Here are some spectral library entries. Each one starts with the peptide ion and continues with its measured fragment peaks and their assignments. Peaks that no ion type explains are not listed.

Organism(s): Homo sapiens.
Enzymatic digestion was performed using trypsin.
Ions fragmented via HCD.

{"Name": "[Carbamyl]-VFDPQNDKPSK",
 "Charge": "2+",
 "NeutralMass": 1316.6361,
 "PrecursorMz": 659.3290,
 "mz": [101.071, 115.087, 120.081, 129.102, 130.087, 143.082, 147.113, 226.119, 234.145, 263.103, 290.149, 331.198, 448.235, 455.187, 457.241, 459.292, 514.753, 583.284, 588.284, 688.366, 816.423, 913.474, 1028.500, 1175.574],
 "intensity": [7, 45, 50, 32, 11, 37, 19, 17, 7, 9, 9, 29, 11, 16, 100, 15, 9, 21, 13, 15, 7, 72, 17, 9],
 "ann": ["Q immonium", "a1+", "F immonium", "y1-H2O+", "y1-NH3+", "b1+", "y1+", "internal-PQ", "y2+", "internal-FD", "b2+", "y3+", "y8-H2O++", "internal-DPQN", "y8++", "y4+", "y9++", "internal-PQNDK", "y10++", "y6+", "y7+", "y8+", "y9+", "y10+"]}
Posterior probability: 99%

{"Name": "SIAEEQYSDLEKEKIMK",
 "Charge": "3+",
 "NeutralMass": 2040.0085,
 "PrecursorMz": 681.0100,
 "mz": [129.102, 136.076, 147.113, 173.091, 173.128, 201.087, 201.123, 272.160, 278.153, 692.358, 747.382, 747.874, 776.468, 811.906, 812.407, 820.911, 876.435, 876.934, 885.438, 920.954, 1220.651],
 "intensity": [5, 4, 4, 4, 100, 13, 23, 5, 5, 5, 3, 5, 3, 4, 6, 16, 3, 4, 11, 67, 6],
 "ann": ["y1-H2O+", "Y immonium", "y1+", "internal-AE-CO", "a2+", "internal-AE", "b2+", "b3+", "y2+", "y11++", "y12-H2O++", "y12-NH3++", "y6+", "y13-H2O++", "y13-NH3++", "y13++", "y14-H2O++", "y14-H2O++ isotope", "y14++", "y15++", "y10+"]}
Posterior probability: 99%